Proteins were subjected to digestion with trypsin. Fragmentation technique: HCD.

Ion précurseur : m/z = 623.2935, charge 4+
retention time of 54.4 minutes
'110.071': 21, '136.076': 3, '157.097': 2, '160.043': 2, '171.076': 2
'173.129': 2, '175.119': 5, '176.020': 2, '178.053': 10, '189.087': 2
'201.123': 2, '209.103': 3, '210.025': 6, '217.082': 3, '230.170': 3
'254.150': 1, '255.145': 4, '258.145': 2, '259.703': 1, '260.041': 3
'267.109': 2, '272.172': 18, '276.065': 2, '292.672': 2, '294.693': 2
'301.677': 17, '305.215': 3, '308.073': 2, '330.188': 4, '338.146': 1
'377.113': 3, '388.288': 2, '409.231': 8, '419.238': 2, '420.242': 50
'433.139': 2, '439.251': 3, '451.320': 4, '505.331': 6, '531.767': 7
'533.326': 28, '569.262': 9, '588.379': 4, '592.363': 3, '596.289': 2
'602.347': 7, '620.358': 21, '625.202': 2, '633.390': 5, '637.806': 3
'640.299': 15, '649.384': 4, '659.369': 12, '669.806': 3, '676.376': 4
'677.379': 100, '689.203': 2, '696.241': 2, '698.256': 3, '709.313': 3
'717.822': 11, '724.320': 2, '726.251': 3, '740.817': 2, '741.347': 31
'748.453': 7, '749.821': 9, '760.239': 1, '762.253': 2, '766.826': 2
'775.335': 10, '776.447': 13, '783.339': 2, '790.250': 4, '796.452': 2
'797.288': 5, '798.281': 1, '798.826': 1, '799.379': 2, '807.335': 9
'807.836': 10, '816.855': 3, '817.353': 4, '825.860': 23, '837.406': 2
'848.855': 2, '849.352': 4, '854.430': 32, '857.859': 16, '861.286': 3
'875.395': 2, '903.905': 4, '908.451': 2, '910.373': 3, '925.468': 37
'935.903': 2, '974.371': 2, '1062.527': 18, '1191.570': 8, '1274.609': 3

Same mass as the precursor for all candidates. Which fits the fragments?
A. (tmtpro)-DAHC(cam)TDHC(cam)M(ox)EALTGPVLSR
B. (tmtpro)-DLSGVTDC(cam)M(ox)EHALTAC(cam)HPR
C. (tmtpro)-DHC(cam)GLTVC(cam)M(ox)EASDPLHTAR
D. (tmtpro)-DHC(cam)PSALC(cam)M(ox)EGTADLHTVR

(tmtpro)-DLSGVTDC(cam)M(ox)EHALTAC(cam)HPR, choice B.

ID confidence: 99%
Labelled peaks:
- immonium H, 110.07
- GV internal, 157.10
- LS-CO internal, 173.13
- y1, 175.12
- TD-CO internal, 189.09
- LS internal, 201.12
- HA internal, 209.10
- TD internal, 217.08
- y2-NH3, 255.15
- LSG internal, 258.15
- EH internal, 267.11
- y2, 272.17
- DC(cam) internal, 276.07
- whole tag, 305.22
- C(cam)M(ox) internal, 308.07
- EHA internal, 338.15
- TDC(cam) internal, 377.11
- y3, 409.23
- b1, 420.24
- a2, 505.33
- y9²⁺, 531.77
- b2, 533.33
- y4, 569.26
- a3, 592.36
- y10²⁺, 596.29
- b3-H2O, 602.35
- b3, 620.36
- y11-CH4SO²⁺, 637.81
- y5, 640.30
- a4, 649.38
- b4-H2O, 659.37
- y11²⁺, 669.81
- b4, 677.38
- y12-CH4SO²⁺, 717.82
- y6-NH3, 724.32
- y12-H2O²⁺, 740.82
- y6, 741.35
- a5, 748.45
- y12²⁺, 749.82
- y13-CH4SO²⁺, 775.34
- b5, 776.45
- y13-NH3²⁺, 798.83
- y13²⁺, 807.34
- y13²⁺ iso1, 807.84
- y14-CH4SO²⁺, 825.86
- y7-NH3, 837.41
- y14-H2O²⁺, 848.86
- y14-NH3²⁺, 849.35
- y7, 854.43
- y14²⁺, 857.86
- y16-CH4SO²⁺, 903.91
- y8, 925.47
- y16²⁺, 935.90
- y9, 1062.53
- y10, 1191.57
- y11-CH4SO, 1274.61